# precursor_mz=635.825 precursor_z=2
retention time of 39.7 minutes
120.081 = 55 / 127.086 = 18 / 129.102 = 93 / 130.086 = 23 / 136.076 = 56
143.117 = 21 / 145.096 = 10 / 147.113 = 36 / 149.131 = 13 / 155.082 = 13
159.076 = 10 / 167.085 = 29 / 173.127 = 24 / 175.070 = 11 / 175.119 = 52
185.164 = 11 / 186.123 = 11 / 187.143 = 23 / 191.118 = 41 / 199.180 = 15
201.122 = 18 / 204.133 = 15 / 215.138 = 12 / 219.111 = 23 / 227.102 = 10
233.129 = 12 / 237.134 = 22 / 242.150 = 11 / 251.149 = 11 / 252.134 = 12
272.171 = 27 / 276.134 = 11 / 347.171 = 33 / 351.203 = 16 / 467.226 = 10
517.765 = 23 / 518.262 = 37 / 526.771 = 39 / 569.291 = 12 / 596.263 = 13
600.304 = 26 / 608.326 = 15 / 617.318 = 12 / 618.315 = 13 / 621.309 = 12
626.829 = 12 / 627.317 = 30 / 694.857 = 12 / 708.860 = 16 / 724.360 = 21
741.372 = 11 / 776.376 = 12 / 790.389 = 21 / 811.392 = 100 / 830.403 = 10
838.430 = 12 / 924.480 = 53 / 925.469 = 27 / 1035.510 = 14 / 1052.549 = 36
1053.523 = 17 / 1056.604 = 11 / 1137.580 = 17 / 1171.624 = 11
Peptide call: AFQISKEYER
Est. probability: 99%
Alternatives: -
Modifications: none
Bond coverage: 8 of 9
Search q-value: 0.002
Cleavage: one end was not made by the enzyme
Peak identities: {"120.081": "Imm-F", "136.076": "Imm-Y", "173.127": "internal IS-28", "175.119": "y_1", "191.118": "a_2", "201.122": "internal IS", "219.111": "b_2", "242.150": "internal QI", "276.134": "internal FQ", "347.171": "b_3", "467.226": "y_3", "517.765": "y_8-18(2+)", "518.262": "y_8-17(2+)", "526.771": "y_8(2+)", "596.263": "y_4", "600.304": "y_9(2+)", "626.829": "parent-18(2+)", "627.317": "parent-17(2+)", "724.360": "y_5", "811.392": "y_6", "924.480": "y_7", "1035.510": "y_8-17", "1052.549": "y_8"}

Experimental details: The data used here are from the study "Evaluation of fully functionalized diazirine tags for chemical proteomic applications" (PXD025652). Sample origin: Homo sapiens. The enzyme used for digestion was trypsin. The mass spectrometer used was Orbitrap Fusion Lumos, with HCD as the fragmentation method.